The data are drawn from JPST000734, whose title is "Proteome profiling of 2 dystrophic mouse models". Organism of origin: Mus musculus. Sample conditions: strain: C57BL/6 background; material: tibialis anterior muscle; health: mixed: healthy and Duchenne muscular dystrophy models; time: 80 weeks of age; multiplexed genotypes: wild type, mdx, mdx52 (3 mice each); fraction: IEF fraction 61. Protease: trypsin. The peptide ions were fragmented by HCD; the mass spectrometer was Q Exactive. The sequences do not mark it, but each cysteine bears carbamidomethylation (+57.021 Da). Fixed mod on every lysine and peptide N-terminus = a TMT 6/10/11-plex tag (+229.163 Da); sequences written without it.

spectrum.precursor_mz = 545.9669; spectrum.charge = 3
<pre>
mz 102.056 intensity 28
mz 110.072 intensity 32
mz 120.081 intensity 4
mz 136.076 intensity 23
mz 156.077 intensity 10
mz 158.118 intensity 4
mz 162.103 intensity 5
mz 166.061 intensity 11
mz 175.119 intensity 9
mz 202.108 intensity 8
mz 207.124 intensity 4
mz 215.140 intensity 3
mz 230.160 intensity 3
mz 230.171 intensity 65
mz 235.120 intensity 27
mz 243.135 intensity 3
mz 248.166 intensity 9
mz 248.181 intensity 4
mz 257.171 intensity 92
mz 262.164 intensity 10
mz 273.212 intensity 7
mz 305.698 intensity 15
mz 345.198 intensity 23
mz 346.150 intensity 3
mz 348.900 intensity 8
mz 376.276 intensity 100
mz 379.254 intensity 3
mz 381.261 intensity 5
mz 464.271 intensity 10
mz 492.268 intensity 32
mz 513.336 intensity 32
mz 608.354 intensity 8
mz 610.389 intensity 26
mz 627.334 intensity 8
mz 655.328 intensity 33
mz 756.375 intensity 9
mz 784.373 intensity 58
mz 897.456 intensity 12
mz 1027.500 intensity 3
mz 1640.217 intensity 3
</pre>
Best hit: DFYELEPHK
Probability correct: 0.99
Mods: only the fixed ones; Molecular formula: C71[13C]8H116N14[15N]2O21; Error: +4.8 ppm; Explained intensity: 85%; Backbone bonds with an ion: 8 of 8; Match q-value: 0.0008; Neutral mass: 1634.879 Da
Assigned peaks: 102.056 = E immonium; 110.072 = H immonium; 120.081 = F immonium; 136.076 = Y immonium; 207.124 = internal PH-CO; 215.140 = internal EL-CO; 230.171 = whole tag; 235.120 = internal PH; 243.135 = internal EL; 257.171 = y2^2+; 305.698 = y3^2+; 345.198 = b1; 376.276 = y1; 464.271 = a2; 492.268 = b2; 513.336 = y2; 610.389 = y3; 627.334 = a3; 655.328 = b3; 756.375 = a4; 784.373 = b4; 897.456 = b5